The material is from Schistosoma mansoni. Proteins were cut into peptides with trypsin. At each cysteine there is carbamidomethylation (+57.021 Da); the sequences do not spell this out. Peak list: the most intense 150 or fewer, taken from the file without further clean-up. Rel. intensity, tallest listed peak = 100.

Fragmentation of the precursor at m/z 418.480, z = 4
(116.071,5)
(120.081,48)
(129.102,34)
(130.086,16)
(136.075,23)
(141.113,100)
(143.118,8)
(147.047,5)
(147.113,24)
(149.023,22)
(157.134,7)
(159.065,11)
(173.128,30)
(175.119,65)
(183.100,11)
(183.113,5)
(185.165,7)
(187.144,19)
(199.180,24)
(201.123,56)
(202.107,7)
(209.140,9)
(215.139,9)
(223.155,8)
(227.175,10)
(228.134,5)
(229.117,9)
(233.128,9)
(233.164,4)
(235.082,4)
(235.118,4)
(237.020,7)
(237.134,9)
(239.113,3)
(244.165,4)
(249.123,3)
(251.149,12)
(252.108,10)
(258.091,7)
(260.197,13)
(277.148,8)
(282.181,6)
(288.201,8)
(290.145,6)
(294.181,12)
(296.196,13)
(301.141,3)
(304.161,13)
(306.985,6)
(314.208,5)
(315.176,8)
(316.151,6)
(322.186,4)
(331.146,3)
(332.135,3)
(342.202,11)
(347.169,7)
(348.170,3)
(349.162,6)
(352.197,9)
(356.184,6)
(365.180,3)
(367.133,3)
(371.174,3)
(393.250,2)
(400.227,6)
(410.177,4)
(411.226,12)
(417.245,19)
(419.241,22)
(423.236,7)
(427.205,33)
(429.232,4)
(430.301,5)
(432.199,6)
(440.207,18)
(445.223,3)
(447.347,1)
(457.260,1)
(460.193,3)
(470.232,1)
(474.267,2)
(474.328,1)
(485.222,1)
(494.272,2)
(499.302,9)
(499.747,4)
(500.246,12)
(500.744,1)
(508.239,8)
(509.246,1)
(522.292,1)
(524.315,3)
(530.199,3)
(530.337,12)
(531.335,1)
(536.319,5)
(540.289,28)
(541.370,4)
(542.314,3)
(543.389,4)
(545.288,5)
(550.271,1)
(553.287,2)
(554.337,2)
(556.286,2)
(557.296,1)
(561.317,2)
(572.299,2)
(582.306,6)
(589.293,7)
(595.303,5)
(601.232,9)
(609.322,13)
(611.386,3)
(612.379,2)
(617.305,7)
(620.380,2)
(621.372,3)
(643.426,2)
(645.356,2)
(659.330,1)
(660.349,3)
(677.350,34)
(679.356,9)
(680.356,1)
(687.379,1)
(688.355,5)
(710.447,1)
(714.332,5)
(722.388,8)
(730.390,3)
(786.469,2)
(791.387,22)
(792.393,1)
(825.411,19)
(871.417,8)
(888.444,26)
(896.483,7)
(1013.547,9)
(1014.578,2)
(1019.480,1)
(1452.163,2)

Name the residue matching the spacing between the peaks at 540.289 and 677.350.
Between the peaks lies a gap of 137.061, matching histidine (H), for which the residue mass is 137.059.

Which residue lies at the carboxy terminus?
Arginine (R).

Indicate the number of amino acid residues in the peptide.
Length: 14 residues.

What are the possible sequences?
1. LSILDIQPNHIHDR (99%)

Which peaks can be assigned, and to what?
y1 at 175.119 | b2 at 201.123 | y5 at 677.350 | y3 at 427.205 | a2 at 173.128 | y4 at 540.289 | y7 at 888.444 | y6 at 791.387 | b3-18 at 296.196 | y8-17^2+ at 500.246 | internal ILD at 342.202 | y11^2+ at 679.356 | y7-17 at 871.417 | internal PNH at 349.162 | y2 at 290.145 | internal PNHIHD at 714.332 | b3 at 314.208 | b2-18 at 183.113 | internal SILD at 429.232 | y8-18^2+ at 499.747 | y3-17 at 410.177 | b5 at 542.314 | y9-18^2+ at 556.286 | y6 isotope at 792.393 | y8-17^2+ isotope at 500.744

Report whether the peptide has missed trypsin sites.
Missed cleavages: none.

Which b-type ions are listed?
b2, b3 and b5.